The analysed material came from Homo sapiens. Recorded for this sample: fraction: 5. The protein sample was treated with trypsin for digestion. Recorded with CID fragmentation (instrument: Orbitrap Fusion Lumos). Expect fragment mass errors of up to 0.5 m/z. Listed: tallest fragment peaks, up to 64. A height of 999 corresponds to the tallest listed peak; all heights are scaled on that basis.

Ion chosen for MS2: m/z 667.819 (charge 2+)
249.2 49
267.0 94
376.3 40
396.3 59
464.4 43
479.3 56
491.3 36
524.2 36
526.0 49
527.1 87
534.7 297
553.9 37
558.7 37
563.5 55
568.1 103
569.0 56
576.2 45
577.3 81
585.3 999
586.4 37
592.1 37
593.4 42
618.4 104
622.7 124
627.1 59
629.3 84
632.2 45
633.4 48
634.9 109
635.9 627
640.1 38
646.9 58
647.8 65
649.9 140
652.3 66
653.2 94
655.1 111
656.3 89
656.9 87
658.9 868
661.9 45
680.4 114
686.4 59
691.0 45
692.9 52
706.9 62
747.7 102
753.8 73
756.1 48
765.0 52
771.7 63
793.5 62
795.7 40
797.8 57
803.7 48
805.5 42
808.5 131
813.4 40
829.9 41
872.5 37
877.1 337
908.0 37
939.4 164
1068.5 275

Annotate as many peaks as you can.
y2 +TF 267.0, y4 +ME 527.1, y5 +Q 655.1, b2 +[TMT6plex]-FM[Oxidation] 524.2, b4 +GV 680.4, b5 +Q 808.5, b6 +M 939.4, b7 +E 1068.5, a4 652.3, parent-H2O++ 658.9

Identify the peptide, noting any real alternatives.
{"[TMT6plex]-FM[Oxidation]GVQMETF": "confident, 99%"}

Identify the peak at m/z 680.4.
That peak, m/z 680.4, is b4: the first 4 residues (FMGV), charge 1+.

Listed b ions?
b2, b4, b5, b6 and b7.

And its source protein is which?
Ras GTPase-activating-like protein IQGAP1 (IQGAP1, P46940), residues 1607 to 1615.

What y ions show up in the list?
y2, y4 and y5.